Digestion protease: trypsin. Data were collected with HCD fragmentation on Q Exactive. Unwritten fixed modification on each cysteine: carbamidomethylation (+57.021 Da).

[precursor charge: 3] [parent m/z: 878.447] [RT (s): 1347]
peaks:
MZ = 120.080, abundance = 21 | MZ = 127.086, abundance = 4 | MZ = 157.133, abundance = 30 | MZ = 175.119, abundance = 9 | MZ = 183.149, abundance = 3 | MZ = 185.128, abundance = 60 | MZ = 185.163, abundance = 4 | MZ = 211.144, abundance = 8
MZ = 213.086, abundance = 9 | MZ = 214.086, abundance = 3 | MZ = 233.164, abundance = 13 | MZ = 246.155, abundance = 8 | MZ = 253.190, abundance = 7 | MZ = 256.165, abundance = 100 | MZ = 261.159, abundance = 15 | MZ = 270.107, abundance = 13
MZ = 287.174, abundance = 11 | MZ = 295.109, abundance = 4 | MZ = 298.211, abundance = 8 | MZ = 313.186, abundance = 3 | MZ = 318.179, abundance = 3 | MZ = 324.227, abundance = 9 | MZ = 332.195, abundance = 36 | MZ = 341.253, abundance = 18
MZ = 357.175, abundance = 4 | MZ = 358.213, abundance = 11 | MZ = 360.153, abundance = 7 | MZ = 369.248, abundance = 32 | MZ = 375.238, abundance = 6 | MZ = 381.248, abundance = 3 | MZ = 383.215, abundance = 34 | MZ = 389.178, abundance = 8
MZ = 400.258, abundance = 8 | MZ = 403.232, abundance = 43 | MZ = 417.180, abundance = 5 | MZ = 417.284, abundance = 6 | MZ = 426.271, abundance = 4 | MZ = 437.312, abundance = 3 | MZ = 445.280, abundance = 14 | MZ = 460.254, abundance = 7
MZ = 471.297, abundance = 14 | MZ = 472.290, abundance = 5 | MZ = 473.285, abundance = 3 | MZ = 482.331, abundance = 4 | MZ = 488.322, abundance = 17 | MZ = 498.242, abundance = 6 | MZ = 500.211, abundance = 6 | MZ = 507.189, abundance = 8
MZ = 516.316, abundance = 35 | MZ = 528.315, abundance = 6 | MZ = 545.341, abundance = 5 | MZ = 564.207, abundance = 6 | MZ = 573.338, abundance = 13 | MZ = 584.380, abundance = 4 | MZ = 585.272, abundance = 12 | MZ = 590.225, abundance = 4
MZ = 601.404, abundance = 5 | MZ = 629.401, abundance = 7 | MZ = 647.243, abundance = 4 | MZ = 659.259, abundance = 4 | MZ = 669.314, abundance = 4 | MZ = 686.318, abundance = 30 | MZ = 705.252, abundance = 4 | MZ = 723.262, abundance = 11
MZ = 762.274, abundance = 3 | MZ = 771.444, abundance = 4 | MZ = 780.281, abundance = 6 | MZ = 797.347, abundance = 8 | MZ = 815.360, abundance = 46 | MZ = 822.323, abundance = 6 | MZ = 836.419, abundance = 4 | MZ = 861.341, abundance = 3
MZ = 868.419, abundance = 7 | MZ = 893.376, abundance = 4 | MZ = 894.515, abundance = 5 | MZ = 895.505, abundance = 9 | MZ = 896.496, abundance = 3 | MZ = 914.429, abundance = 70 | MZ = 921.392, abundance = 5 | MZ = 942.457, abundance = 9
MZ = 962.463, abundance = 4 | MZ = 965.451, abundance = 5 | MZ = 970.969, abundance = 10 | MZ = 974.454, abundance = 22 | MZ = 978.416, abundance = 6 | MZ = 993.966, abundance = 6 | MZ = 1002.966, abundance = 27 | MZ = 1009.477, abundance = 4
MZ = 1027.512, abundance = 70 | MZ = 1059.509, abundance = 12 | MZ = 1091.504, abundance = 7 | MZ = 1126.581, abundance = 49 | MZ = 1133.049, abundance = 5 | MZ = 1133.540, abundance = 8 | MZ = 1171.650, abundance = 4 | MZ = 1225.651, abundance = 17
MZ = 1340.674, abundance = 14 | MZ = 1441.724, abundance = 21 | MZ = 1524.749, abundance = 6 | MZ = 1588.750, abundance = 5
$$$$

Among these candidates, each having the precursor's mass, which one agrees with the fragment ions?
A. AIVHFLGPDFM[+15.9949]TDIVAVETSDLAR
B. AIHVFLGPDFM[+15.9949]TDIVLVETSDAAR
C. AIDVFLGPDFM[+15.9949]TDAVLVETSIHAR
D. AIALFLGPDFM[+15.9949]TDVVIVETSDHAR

Pick D, AIALFLGPDFM[+15.9949]TDVVIVETSDHAR.

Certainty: 99%
Ions assigned: immonium F = 120.08, a2 = 157.13, y1 = 175.12, b2 = 185.13, internal PD = 213.09, internal LF-CO = 233.16, y2 = 246.16, b3 = 256.17, internal LF = 261.16, internal GPD = 270.11, internal FM[+15.9949] = 295.11, internal IAL = 298.21, internal FLG = 318.18, internal ALF = 332.20, a4 = 341.25, internal PDF = 360.15, b4 = 369.25, y3 = 383.22, internal IALF = 445.28, a5 = 488.32, y4 = 498.24, internal PDFM[+15.9949] = 507.19, b5 = 516.32, y5 = 585.27, a6 = 601.40, b6 = 629.40, y6 = 686.32, internal PDFM[+15.9949]TD = 723.26, y7-H2O = 797.35, y7 = 815.36, y15-CH4SO²⁺ = 836.42, y15²⁺ = 868.42, y8 = 914.43, y17-CH4SO²⁺ = 942.46, y17-H2O²⁺ = 965.45, y18-CH4SO²⁺ = 970.97, y17²⁺ = 974.45, y18-H2O²⁺ = 993.97, y18²⁺ = 1002.97, y9 = 1027.51, y19²⁺ = 1059.51, y10 = 1126.58, y20²⁺ = 1133.05, y11 = 1225.65, y12 = 1340.67, y13 = 1441.72, y14 = 1588.75